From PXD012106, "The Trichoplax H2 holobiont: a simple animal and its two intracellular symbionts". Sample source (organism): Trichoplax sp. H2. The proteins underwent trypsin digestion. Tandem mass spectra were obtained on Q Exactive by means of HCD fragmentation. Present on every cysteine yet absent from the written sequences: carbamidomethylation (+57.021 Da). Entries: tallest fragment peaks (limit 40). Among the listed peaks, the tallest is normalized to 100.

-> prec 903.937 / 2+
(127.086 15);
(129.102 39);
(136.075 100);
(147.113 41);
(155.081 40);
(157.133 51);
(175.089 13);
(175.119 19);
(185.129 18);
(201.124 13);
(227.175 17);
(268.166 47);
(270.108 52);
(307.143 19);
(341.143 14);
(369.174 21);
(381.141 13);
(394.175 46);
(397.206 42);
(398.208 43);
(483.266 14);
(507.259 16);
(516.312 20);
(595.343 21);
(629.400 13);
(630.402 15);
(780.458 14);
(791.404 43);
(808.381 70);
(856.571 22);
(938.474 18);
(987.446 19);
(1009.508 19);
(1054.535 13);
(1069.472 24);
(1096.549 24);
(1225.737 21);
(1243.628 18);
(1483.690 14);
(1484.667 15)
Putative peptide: AIYDTFSAFGNILSCK
How sure: very strong
Not ruled out: n/a
Theoretical neutral mass: 1805.8658 Da
Intensity explained: 43%
Backbone bonds with an ion: 10 of 15
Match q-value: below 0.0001
Protein: Polyadenylate-binding protein (TRIADDRAFT_27786, B3S125)
Measured neutral mass: 1805.859 Da
Residues the ladder does not order: A1-I2, Y3-T5, G10-I12
Identified fragments:
129.102  y1-18
136.075  imm(Y)
147.113  y1
157.133  a2
185.129  b2
307.143  y2
394.175  y3
507.259  y4
791.404  y7
938.474  y8
1009.508  y9
1096.549  y10
1243.628  y11
1483.690  b14-17